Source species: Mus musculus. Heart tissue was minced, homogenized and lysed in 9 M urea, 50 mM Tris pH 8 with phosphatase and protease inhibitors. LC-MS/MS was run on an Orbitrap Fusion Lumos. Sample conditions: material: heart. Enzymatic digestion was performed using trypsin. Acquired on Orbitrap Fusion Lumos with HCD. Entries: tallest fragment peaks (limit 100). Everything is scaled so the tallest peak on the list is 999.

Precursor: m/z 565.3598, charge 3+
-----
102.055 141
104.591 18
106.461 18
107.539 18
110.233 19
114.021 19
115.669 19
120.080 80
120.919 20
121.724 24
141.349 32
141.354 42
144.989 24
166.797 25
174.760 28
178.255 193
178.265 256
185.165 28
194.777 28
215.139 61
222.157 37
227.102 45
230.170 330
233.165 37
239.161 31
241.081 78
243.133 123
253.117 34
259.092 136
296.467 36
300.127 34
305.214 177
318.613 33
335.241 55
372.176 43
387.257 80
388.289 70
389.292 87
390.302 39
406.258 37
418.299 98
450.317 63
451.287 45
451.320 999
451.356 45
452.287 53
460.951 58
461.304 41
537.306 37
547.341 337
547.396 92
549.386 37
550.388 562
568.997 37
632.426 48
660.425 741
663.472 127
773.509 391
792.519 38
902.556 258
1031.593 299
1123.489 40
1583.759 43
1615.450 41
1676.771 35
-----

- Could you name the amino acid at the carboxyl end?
  The residue is lysine (K).

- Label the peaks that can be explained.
  102.055: E immonium; 215.139: internal EI-CO; 241.081: internal EE-H2O; 243.133: internal EI; 259.092: internal EE; 305.214: cleaved tag; 372.176: internal LEE; 390.302: a1; 418.299: b1; 451.320: y1; 547.341: b2; 550.388: y2; 632.426: a3; 660.425: b3; 663.472: y3; 773.509: b4; 792.519: y4; 902.556: b5; 1031.593: b6

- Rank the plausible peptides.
  (+304.21)-LEILEELVK(+304.21)
Posterior probability: 99%
Also possible: n/a